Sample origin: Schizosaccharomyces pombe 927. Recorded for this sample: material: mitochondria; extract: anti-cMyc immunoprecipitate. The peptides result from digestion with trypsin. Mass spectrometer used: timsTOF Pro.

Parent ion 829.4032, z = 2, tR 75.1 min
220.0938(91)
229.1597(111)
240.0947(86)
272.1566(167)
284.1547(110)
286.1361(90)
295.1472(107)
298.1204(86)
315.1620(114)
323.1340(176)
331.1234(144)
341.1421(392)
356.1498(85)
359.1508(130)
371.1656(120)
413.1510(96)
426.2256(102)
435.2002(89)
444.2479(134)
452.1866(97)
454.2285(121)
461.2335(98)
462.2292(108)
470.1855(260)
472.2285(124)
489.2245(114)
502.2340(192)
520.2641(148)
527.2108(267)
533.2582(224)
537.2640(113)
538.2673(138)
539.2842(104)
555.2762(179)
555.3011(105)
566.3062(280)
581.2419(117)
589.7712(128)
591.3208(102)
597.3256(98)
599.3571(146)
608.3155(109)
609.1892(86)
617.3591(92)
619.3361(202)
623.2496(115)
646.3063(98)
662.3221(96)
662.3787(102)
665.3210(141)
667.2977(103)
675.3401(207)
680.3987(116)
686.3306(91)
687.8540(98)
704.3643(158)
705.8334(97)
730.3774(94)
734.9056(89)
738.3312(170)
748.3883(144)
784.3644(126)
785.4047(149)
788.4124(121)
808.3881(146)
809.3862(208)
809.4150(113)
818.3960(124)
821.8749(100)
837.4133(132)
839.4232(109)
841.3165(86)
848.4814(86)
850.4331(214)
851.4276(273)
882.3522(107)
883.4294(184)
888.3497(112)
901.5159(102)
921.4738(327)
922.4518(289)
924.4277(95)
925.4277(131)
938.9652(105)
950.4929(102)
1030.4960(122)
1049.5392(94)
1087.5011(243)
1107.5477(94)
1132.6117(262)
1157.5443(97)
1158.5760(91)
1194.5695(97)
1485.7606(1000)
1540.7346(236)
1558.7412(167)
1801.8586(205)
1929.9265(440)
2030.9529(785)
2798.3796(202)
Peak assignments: 533.2582 (y5) | 850.4331 (y8) | 921.4738 (y9) | 461.2335 (y9++) | 566.3062 (y11++) | 1485.7606 (y15) | 470.1855 (b5) | 527.2108 (b6) | 808.3881 (b9) | 686.3306 (y7-NH3) | 1107.5477 (b12-H2O)
Peptide: GDPEAGPIAFGIADAEK (90%)
Mods: none
Molecular formula: C73H112N18O26
Precursor error: -4.6 ppm
Bonds covered: 6 of 16
Species: Schizosaccharomyces pombe
Order not fixed by the main ion series: G1-D2, P3-A5, P7-I8, F10-I12, A13-K17